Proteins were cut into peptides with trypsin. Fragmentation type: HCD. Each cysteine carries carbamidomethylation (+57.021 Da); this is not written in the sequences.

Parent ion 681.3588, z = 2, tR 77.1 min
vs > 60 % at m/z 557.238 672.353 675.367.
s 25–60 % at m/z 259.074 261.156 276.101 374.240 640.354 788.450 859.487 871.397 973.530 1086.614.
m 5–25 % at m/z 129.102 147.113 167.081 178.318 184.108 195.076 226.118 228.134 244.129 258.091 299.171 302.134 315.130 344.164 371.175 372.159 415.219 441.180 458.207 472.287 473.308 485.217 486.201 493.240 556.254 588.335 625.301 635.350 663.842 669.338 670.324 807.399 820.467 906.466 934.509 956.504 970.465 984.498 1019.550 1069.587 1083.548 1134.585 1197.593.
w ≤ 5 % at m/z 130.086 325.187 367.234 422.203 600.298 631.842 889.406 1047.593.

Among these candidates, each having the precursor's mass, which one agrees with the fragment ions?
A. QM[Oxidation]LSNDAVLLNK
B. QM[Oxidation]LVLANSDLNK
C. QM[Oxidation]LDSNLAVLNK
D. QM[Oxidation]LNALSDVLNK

D
Matches (b and y ions) = 6 for A, 6 for B, 8 for C and 12 for D.

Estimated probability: 0.99
Annotation: 129.102 [y1-H2O], 130.086 [y1-NH3], 147.113 [y1], 228.134 [internal LN], 244.129 [y2-NH3], 258.091 [b2-H2O], 259.074 [b2-NH3], 261.156 [y2], 276.101 [b2], 299.171 [internal LNA], 302.134 [internal SDV], 325.187 [b3-CH4SO], 371.175 [b3-H2O], 372.159 [b3-NH3], 374.240 [y3], 415.219 [internal LSDV], 473.308 [y4], 485.217 [b4-H2O], 486.201 [b4-NH3], 556.254 [b5-H2O], 557.238 [b5-NH3], 588.335 [y5], 669.338 [b6-H2O], 670.324 [b6-NH3], 672.353 [p-H2O++], 675.367 [y6], 788.450 [y7], 859.487 [y8], 871.397 [b8-H2O], 889.406 [b8], 956.504 [y9-NH3], 970.465 [b9-H2O], 973.530 [y9], 1069.587 [y10-NH3], 1083.548 [b10-H2O], 1086.614 [y10], 1197.593 [b11-H2O]